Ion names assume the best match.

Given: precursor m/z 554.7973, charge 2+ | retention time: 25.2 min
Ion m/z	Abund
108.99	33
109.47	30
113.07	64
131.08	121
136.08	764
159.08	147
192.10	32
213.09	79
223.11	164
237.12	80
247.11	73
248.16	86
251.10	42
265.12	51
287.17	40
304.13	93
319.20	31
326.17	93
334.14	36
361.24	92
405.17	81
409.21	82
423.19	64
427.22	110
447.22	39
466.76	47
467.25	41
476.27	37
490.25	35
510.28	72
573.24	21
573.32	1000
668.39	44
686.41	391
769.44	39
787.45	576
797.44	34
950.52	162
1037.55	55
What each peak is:
- 248.16: y2
- 361.24: y3
- 476.27: y4
- 573.32: y5
- 287.17: y5++
- 686.41: y6
- 787.45: y7
- 950.52: y8
- 1037.55: y9
- 159.08: b2
- 423.19: b4
- 668.39: y6-H2O
- 769.44: y7-H2O
- 466.76: y8-H2O++
- 467.25: y8-NH3++
- 510.28: y9-H2O++
- 304.13: b3-H2O
- 405.17: b4-H2O
- 131.08: a2
- 213.09: int. PD
- 223.11: int. SY-CO
- 237.12: int. YT-CO
- 247.11: int. YT-H2O
- 251.10: int. SY
- 265.12: int. YT
- 326.17: int. LPD
- 427.22: int. TLPD
- 136.08: imm(Y)
Rank 1: ASYTLPDLTK (confident)
Modifications: none
Chemical formula: C50H81N11O17
Precursor mass error: -1.0 ppm
Intensity explained: 91%
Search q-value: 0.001
Measured neutral mass: 1107.580 Da
Cleavage: one end was not made by the enzyme
Order not fixed by the main ion series: T9-K10

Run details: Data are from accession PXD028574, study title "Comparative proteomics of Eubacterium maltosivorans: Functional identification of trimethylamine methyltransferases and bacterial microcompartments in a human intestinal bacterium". Biological source: Eubacterium maltosivorans. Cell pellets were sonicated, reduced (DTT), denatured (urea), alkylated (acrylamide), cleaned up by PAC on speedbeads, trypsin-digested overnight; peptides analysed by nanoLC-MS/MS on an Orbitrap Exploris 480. Experimental condition: material: cells; medium: basal medium with 2.5 g/L peptone and 2.5 g/L yeast extract; treatment: betaine; dose: 20 mM; time: late exponential phase. For digestion, trypsin was used. Tandem mass spectra were obtained on Orbitrap Exploris 480 by means of HCD fragmentation.